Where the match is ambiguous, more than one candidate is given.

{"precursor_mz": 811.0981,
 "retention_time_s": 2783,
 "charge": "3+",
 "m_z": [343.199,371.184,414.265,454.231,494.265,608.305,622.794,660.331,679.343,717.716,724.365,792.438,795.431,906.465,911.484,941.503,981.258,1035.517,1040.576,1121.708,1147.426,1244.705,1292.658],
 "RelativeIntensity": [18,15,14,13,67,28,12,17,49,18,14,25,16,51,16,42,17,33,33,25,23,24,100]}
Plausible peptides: {"VGDVIESIQVVSGLENLANPSYK": "90%"}
Modified residues: none
Monoisotopic mass: 2430.2642 Da
Error: +3.4 ppm
Share of listed intensity explained: 69%
Fragment assignments: int VVSG at 343.199 | y4 at 494.265 | y5 at 608.305 | y6 at 679.343 | y7 at 792.438 | b8-H2O at 795.431 | y8 at 906.465 | b9 at 941.503 | y9 at 1035.517 | b10 at 1040.576 | y12 at 1292.658

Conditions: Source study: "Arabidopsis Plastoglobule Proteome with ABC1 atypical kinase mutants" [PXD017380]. This one is from Arabidopsis thaliana. Sample details: strain: Col-0; time: 2.5 weeks growth; medium: soil, 16 hour photoperiod. Protease for the digest: trypsin. Measured on Q Exactive.